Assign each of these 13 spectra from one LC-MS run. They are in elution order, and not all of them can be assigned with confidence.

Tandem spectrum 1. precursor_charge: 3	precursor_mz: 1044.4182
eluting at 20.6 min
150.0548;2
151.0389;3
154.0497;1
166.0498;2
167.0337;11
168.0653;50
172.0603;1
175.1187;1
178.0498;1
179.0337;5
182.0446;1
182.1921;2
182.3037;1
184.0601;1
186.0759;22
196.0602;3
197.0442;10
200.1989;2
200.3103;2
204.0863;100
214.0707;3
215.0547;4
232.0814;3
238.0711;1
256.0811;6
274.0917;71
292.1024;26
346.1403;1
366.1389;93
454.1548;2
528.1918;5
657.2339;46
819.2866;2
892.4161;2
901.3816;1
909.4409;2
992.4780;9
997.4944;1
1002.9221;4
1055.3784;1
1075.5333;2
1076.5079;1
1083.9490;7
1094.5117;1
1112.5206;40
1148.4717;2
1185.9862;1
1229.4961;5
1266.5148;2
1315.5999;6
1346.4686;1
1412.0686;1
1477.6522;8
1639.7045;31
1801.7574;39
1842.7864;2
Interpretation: unidentified

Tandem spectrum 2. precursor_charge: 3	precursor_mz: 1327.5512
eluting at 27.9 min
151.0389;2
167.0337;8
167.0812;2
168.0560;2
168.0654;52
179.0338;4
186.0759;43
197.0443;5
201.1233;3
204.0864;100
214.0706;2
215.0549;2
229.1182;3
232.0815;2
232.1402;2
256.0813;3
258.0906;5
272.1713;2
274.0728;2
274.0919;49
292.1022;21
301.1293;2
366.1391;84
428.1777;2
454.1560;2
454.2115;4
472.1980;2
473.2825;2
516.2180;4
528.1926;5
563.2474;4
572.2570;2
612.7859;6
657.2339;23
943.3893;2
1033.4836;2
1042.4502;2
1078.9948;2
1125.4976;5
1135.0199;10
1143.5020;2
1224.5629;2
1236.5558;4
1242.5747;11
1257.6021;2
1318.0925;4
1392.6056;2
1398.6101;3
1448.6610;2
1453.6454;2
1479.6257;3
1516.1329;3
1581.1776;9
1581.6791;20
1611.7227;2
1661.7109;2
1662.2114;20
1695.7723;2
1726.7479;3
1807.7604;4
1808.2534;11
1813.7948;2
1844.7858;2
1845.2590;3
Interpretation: unidentified

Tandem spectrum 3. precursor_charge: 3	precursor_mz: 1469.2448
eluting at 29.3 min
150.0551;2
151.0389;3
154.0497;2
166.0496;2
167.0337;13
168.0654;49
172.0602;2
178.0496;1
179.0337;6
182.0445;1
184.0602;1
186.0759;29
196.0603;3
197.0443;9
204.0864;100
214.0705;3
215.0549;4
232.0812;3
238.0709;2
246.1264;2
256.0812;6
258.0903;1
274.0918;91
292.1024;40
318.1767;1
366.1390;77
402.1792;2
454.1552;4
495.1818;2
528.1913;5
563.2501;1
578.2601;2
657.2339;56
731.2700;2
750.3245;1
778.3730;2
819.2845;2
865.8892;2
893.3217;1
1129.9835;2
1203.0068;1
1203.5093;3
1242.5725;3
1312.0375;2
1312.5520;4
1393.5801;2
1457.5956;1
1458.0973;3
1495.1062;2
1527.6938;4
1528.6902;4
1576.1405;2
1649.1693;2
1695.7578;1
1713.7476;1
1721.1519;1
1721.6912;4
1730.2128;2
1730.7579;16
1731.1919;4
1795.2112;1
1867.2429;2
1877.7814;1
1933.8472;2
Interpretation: C(+57.02)IQANYSLMENGK carrying about 2878 Da of N-glycan of unsettled composition
Estimated confidence: probable, 90%
Peak identities: 168.07: oxonium HexNAc-2H2O, 186.08: oxonium HexNAc-H2O, 204.09: oxonium HexNAc, 246.13: a2, 274.09: oxonium NeuAc-H2O, 292.10: oxonium NeuAc, 318.18: y3, 366.14: oxonium HexHexNAc, 402.18: b3, 528.19: oxonium Hex2HexNAc, 578.26: y5, 657.23: oxonium HexHexNAcNeuAc, 750.32: b6, 778.37: y7, 865.89: Y1²⁺, 1527.69: Y0, 1528.69: Y0+i, 1730.76: Y1, 1933.85: Y2

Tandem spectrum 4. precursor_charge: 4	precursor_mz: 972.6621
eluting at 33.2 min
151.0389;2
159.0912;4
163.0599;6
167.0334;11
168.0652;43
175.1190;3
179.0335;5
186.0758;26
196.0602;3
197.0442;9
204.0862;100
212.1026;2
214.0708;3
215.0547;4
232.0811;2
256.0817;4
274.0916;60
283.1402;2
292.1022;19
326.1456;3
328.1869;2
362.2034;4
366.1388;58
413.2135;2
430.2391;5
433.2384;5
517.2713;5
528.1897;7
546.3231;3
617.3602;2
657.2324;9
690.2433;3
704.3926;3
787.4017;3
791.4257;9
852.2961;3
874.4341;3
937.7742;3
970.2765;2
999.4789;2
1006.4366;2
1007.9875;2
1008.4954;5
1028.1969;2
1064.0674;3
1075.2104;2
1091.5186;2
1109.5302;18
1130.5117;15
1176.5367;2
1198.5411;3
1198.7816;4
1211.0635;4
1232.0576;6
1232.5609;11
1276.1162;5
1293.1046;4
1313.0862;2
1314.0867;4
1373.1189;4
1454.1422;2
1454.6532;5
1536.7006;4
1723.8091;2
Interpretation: VIDFN(+1872.65)C(+57.02)TTSSVSSALANTK
Estimated confidence: probable, 90%
Monoisotopic mass: 3886.6182 Da; Error: +0.3 ppm; Matched intensity: 70%; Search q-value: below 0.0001; Residues whose order the peaks leave open: V1-D3, F4-V11, N17-K19
Peak identities: 168.07: oxonium HexNAc-2H2O, 186.08: oxonium HexNAc-H2O, 204.09: oxonium HexNAc, 274.09: oxonium NeuAc-H2O, 292.10: oxonium NeuAc, 328.19: b3, 362.20: y3, 366.14: oxonium HexHexNAc, 433.24: y4, 528.19: oxonium Hex2HexNAc, 546.32: y5, 617.36: y6, 657.23: oxonium HexHexNAcNeuAc, 704.39: y7, 791.43: y8, 1007.99: Y0²⁺, 1008.50: Y0²⁺+i, 1109.53: Y1²⁺, 1211.06: Y2²⁺, 1373.12: Y4²⁺, 1454.14: Y5²⁺, 1454.65: Y5²⁺+i

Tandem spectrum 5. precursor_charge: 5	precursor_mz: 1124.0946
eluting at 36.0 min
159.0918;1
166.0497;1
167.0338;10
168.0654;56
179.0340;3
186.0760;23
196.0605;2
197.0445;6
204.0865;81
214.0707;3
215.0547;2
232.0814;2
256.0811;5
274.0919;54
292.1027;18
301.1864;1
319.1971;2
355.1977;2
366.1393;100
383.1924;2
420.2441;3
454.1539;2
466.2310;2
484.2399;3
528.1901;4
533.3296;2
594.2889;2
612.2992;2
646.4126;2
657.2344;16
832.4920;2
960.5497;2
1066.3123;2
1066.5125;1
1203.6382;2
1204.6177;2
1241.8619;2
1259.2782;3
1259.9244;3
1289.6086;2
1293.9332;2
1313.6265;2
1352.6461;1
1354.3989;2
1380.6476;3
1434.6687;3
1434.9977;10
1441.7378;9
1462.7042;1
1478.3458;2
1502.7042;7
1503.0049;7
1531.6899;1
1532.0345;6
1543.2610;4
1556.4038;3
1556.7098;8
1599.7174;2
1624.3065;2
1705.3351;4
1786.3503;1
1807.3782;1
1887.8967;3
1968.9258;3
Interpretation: MVSHHN(+2935.04)LTTGATLINEQWLLTTAK with an M+2 precursor
Estimated confidence: probable, 90%
Monoisotopic mass: 5613.4219 Da; Matched intensity: 74%; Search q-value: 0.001; Residues whose order the peaks leave open: M1-I14, N15-E16, T22-K24
Peak identities: 159.09: Imm-W, 168.07: oxonium HexNAc-2H2O, 186.08: oxonium HexNAc-H2O, 204.09: oxonium HexNAc, 274.09: oxonium NeuAc-H2O, 292.10: oxonium NeuAc, 301.19: y3-H2O, 319.20: y3, 366.14: oxonium HexHexNAc, 420.24: y4, 528.19: oxonium Hex2HexNAc, 533.33: y5, 646.41: y6, 657.23: oxonium HexHexNAcNeuAc, 832.49: y7, 960.55: y8, 1203.64: y10, 1441.74: Y1²⁺, 1624.31: Y3²⁺, 1705.34: Y4²⁺, 1786.35: Y5²⁺

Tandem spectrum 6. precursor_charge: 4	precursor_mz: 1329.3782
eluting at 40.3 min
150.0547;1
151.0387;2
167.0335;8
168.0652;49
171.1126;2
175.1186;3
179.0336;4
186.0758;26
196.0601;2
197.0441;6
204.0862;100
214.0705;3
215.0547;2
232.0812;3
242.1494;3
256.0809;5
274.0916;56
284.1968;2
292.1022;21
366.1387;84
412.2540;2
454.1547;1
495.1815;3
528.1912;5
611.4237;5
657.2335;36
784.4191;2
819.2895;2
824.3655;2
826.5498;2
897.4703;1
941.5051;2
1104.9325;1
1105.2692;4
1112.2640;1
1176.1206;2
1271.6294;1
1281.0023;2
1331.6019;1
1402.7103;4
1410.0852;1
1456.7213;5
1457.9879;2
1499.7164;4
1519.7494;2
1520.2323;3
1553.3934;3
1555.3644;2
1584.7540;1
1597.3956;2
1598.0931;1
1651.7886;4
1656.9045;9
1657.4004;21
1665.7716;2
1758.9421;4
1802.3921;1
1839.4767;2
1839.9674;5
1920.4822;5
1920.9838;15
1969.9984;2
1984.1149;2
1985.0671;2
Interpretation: AVLQLNEEGVDTAGSTGVTLN(+2204.77)LTSKPIILR
Estimated confidence: probable, 90%
Monoisotopic mass: 5313.4755 Da; Error: +1.5 ppm; Matched intensity: 82%; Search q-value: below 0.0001; Residues whose order the peaks leave open: A1-V2, L5-E8, G9-T23, S24-K25, P26-L29
Peak identities: 168.07: oxonium HexNAc-2H2O, 171.11: b2, 175.12: y1, 186.08: oxonium HexNAc-H2O, 204.09: oxonium HexNAc, 242.15: internal LQ, 274.09: oxonium NeuAc-H2O, 284.20: b3, 292.10: oxonium NeuAc, 366.14: oxonium HexHexNAc, 412.25: b4, 528.19: oxonium Hex2HexNAc, 611.42: y5, 657.23: oxonium HexHexNAcNeuAc, 826.55: y7, 897.47: b8, 1104.93: Y1³⁺, 1105.27: Y1³⁺+i, 1555.36: Y0²⁺, 1656.90: Y1²⁺, 1657.40: Y1²⁺+i, 1839.48: Y3²⁺, 1839.97: Y3²⁺+i, 1920.48: Y4²⁺, 1920.98: Y4²⁺+i

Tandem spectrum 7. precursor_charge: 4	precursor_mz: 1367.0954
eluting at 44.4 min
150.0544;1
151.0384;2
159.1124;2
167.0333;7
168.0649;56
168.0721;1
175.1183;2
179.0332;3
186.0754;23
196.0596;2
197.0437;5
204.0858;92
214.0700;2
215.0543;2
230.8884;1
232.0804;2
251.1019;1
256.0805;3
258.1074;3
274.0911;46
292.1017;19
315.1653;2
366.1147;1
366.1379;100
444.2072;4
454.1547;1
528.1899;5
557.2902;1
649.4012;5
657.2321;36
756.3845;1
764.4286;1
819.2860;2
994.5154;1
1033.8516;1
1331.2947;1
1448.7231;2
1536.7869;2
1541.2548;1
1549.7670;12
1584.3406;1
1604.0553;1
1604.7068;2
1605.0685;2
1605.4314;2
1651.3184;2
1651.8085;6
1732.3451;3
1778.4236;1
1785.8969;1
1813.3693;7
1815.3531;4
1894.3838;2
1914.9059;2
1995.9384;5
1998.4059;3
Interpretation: SVQEIQATFFYFTPN(+2569.90)KTEDTIFLR
Estimated confidence: probable, 90%
Monoisotopic mass: 5464.3537 Da; Error: -0.2 ppm; Matched intensity: 86%; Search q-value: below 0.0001; Residues whose order the peaks leave open: S1-Q3, Q6-A7, T8-K16, T17-E18, T20-L23
Peak identities: 159.11: a2, 168.06: oxonium HexNAc-2H2O, 175.12: y1, 186.08: oxonium HexNAc-H2O, 204.09: oxonium HexNAc, 258.11: internal QE, 274.09: oxonium NeuAc-H2O, 292.10: oxonium NeuAc, 315.17: b3, 366.14: oxonium HexHexNAc, 444.21: b4, 528.19: oxonium Hex2HexNAc, 557.29: b5, 649.40: y5, 657.23: oxonium HexHexNAcNeuAc, 756.38: b7, 764.43: y6, 994.52: y8, 1549.77: Y1²⁺, 1651.32: Y2²⁺, 1651.81: Y2²⁺+i, 1732.35: Y3²⁺, 1813.37: Y4²⁺, 1894.38: Y5²⁺

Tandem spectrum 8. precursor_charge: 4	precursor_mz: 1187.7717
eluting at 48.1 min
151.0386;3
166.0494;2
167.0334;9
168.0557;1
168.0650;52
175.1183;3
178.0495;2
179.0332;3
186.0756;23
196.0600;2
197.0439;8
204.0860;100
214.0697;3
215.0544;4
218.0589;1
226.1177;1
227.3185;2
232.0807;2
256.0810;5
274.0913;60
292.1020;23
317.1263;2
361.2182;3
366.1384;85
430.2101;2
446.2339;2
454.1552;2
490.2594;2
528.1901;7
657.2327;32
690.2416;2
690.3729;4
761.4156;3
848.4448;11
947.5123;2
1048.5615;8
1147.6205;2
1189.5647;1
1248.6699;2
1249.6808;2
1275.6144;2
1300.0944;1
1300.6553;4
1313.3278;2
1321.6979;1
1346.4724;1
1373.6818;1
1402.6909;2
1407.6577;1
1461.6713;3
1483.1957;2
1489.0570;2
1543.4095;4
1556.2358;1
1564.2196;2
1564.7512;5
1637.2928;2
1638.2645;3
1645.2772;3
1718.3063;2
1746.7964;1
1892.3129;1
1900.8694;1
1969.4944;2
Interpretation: GC(+57.02)VLLSYLN(+2350.83)ETVTVSASLESVR
Estimated confidence: probable, 90%
Monoisotopic mass: 4747.0561 Da; Error: +0.3 ppm; Matched intensity: 81%; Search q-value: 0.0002; Residues whose order the peaks leave open: G1-C2, L5-E10, S17-L18, S20-V21
Peak identities: 168.07: oxonium HexNAc-2H2O, 175.12: y1, 186.08: oxonium HexNAc-H2O, 204.09: oxonium HexNAc, 218.06: b2, 274.09: oxonium NeuAc-H2O, 292.10: oxonium NeuAc, 317.13: b3, 361.22: y3, 366.14: oxonium HexHexNAc, 430.21: b4, 490.26: y4, 528.19: oxonium Hex2HexNAc, 657.23: oxonium HexHexNAcNeuAc, 690.37: y6, 761.42: y7, 848.44: y8, 947.51: y9, 1048.56: y10, 1147.62: y11, 1248.67: y12, 1249.68: y12+i, 1300.66: Y1²⁺, 1373.68: Y1+Fuc²⁺, 1645.28: Y5²⁺

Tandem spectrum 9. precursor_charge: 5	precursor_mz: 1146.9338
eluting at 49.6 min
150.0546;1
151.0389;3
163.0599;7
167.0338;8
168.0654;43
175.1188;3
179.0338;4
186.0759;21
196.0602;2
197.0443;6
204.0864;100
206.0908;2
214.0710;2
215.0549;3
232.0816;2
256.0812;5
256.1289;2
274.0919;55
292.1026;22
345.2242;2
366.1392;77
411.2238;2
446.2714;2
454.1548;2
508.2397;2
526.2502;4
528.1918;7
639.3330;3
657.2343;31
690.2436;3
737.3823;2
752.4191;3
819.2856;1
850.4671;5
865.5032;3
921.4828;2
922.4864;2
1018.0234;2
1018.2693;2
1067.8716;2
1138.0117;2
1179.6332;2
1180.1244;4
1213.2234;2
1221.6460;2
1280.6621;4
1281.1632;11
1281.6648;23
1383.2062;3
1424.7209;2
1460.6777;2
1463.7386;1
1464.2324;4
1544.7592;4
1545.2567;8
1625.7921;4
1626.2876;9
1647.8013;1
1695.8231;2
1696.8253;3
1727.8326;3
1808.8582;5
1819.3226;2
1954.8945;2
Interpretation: unassigned

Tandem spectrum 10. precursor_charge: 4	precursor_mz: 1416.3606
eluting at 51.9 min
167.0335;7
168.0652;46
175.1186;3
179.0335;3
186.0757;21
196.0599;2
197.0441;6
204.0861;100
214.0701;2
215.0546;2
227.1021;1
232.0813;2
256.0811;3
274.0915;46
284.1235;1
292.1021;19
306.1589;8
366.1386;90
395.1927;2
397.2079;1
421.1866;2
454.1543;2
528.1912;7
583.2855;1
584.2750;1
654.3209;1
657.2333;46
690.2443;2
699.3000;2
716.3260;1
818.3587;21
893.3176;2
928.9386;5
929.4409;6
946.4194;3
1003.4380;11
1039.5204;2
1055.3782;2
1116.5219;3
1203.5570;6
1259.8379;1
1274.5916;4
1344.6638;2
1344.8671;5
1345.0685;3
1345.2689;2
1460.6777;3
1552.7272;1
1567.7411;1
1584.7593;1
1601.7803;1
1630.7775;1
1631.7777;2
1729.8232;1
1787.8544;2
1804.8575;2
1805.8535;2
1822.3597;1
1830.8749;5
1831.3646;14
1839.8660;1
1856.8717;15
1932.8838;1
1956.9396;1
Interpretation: no confident match

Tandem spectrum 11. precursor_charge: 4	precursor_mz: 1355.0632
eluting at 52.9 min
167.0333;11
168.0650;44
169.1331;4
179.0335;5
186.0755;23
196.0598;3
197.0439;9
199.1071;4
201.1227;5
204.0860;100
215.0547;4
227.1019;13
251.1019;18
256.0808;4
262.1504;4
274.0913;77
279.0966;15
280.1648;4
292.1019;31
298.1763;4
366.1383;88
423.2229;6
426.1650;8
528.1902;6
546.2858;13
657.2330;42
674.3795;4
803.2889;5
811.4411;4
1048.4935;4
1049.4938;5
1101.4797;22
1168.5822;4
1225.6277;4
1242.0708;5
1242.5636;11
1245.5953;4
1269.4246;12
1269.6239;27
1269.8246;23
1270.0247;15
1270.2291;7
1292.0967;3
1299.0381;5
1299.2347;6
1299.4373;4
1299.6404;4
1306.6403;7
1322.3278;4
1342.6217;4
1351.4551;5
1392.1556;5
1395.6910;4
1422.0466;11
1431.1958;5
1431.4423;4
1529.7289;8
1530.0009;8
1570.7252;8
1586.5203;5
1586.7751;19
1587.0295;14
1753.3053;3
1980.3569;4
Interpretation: unknown

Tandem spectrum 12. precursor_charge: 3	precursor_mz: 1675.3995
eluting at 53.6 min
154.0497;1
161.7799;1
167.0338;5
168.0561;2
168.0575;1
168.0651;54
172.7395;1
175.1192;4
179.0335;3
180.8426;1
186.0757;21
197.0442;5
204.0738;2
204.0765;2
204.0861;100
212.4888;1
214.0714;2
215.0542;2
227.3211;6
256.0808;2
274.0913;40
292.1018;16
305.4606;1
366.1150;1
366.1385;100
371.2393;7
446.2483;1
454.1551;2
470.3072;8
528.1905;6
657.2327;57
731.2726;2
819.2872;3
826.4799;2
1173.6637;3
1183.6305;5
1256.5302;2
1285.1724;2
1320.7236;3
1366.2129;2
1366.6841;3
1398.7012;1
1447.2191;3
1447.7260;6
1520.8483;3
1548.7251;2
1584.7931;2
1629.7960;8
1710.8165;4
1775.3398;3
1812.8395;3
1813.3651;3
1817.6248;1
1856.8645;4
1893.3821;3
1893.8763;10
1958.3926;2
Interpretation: VSN(+2861.00)QTLSLFFTVLQDVPVR
Estimated confidence: probable, 90%
Monoisotopic mass: 5023.1736 Da; Error: +0.6 ppm; Matched intensity: 81%; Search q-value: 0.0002; Residues whose order the peaks leave open: V1-L6, S7-L8, F10-V12, L13-D15, P17-V18
Peak identities: 168.07: oxonium HexNAc-2H2O, 175.12: y1, 186.08: oxonium HexNAc-H2O, 204.09: oxonium HexNAc, 274.09: oxonium NeuAc-H2O, 292.10: oxonium NeuAc, 366.14: oxonium HexHexNAc, 371.24: y3, 470.31: y4, 528.19: oxonium Hex2HexNAc, 657.23: oxonium HexHexNAcNeuAc, 826.48: y7, 1173.66: y10, 1183.63: Y1²⁺, 1285.17: Y2²⁺, 1320.72: y11, 1366.21: Y3²⁺, 1447.22: Y4²⁺, 1447.73: Y4²⁺+i, 1520.85: y13

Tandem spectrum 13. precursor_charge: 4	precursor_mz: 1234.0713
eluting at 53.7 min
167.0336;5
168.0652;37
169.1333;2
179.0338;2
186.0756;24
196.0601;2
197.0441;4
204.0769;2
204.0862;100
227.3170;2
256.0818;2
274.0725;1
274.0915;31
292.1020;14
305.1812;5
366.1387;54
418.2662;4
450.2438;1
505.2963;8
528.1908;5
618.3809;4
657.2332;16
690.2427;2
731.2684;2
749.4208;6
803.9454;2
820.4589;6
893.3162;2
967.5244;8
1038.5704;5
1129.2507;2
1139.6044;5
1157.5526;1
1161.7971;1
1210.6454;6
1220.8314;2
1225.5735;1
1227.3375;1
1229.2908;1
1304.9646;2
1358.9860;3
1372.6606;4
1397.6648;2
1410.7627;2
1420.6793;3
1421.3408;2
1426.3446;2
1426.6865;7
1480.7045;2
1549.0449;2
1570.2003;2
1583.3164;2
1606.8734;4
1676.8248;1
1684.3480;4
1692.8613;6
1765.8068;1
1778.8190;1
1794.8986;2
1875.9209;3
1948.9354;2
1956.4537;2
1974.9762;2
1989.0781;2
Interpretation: QLAHQSN(+1751.62)STNIFFSPVSIATAFAMLSLGTK
Estimated confidence: probable, 90%
Monoisotopic mass: 4932.2520 Da; Error: +0.8 ppm; Matched intensity: 80%; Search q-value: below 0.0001; Residues whose order the peaks leave open: Q1-H4, Q5-S14, P15-V16, S17-I18, G28-K30
Peak identities: 168.07: oxonium HexNAc-2H2O, 186.08: oxonium HexNAc-H2O, 204.09: oxonium HexNAc, 274.09: oxonium NeuAc-H2O, 292.10: oxonium NeuAc, 305.18: y3, 366.14: oxonium HexHexNAc, 418.27: y4, 450.24: b4, 505.30: y5, 528.19: oxonium Hex2HexNAc, 618.38: y6, 657.23: oxonium HexHexNAcNeuAc, 749.42: y7, 803.95: y16²⁺, 820.46: y8, 967.52: y9, 1038.57: y10, 1139.60: y11, 1210.65: y12, 1410.76: y14, 1606.87: y16, 1692.86: Y1²⁺, 1956.45: Y4²⁺

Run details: Sample details: material: plasma. Proteolysis was carried out with trypsin. The method of fragmentation was HCD.